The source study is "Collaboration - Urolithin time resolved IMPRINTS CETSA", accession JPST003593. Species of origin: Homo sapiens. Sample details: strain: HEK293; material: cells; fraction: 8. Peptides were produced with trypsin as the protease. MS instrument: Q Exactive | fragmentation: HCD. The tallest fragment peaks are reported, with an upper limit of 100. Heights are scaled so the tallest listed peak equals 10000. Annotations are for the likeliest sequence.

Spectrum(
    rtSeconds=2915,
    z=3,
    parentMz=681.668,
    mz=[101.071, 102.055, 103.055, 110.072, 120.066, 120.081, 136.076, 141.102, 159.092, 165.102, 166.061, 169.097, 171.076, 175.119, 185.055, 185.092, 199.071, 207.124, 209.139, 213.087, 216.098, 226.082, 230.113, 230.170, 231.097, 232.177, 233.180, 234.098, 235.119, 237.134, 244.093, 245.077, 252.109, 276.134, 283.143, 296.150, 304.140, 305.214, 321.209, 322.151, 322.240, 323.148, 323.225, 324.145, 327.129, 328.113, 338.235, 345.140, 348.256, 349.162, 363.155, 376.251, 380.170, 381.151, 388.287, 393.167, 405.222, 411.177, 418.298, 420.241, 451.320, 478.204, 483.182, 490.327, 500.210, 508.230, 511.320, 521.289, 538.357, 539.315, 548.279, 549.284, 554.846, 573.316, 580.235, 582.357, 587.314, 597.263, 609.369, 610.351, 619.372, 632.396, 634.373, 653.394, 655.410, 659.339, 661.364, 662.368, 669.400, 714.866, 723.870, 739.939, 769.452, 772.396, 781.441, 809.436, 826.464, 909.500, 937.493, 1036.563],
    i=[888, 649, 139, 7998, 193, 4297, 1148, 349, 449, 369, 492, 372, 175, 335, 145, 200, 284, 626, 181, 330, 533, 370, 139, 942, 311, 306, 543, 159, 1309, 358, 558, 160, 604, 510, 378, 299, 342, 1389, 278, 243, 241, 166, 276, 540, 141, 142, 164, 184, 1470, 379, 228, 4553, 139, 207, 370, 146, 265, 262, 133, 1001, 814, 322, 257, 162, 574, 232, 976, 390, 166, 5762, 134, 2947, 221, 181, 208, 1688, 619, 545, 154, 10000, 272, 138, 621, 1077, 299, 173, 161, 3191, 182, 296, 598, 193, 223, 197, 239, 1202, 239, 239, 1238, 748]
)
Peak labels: 120.066 = y1; 363.155 = y3; 500.210 = y4; 597.263 = y5; 420.241 = b1; 549.284 = b2; 662.368 = b3; 809.436 = b4; 937.493 = b5; 1036.563 = b6; 587.314 = b7²⁺; 723.870 = b9²⁺; 772.396 = b10²⁺; 102.055 = y1-H2O; 231.097 = y2-H2O; 345.140 = y3-H2O; 483.182 = y4-NH3; 580.235 = y5-NH3; 714.866 = b9-H2O²⁺; 521.289 = a2; 634.373 = a3; 781.441 = a4; 909.500 = a5; 304.140 = internal-SPH-H2O; 322.151 = internal-SPH; 349.162 = internal-PHN; 381.151 = internal-HNE; 393.167 = internal-HWS-H2O; 411.177 = internal-HWS; 478.204 = internal-PHNE; 508.230 = internal-HWSP; 101.071 = immonium Q; 110.072 = immonium H; 120.081 = immonium F; 159.092 = immonium W; 305.214 = intact tag
ID: (tmtpro)-DEIFQVHWSPHNET
Assignment confidence: 99%
Elemental formula: C86[13C]7H132N22[15N]2O28
Bond coverage: 11 of 13
Protein match: Histone-binding protein RBBP7 (RBBP7, Q16576)
Protein positions: 317-330
Cleavage: one end was not made by the enzyme
Residues the ladder does not order: W8-S9, N12-E13